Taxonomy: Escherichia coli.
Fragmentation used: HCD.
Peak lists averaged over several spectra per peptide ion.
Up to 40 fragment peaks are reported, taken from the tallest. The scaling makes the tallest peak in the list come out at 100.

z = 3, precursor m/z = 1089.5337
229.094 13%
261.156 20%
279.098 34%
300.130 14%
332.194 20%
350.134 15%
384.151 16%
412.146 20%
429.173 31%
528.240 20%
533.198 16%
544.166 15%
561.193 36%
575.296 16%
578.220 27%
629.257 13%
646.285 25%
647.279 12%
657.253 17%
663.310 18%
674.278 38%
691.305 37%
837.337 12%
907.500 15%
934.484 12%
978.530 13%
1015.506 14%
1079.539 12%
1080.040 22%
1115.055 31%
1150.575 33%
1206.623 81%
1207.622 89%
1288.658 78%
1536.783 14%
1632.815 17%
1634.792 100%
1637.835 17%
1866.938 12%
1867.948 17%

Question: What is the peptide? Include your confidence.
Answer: {"YDANNIYLAAQYTQTYNATRVGSLGWANK": "99%"}

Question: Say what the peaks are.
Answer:
229.094 → NN internal
261.156 → y2
279.098 → b2
300.130 → ANN internal
332.194 → y3
350.134 → b3
561.193 → b5-NH3
575.296 → y5
578.220 → b5
663.310 → a6
674.278 → b6-NH3
691.305 → b6
837.337 → b7-NH3
1015.506 → y18 2+
1079.539 → y19 2+
1080.040 → y19 2+ isotope
1115.055 → y20 2+
1150.575 → y21 2+
1288.658 → y23 2+
1536.783 → y14
1637.835 → y15
1866.938 → y17
1867.948 → y17 isotope

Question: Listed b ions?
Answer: b2, b3, b5 and b6.

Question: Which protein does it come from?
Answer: Outer membrane porin C (ompC, P06996), residues 248 to 276.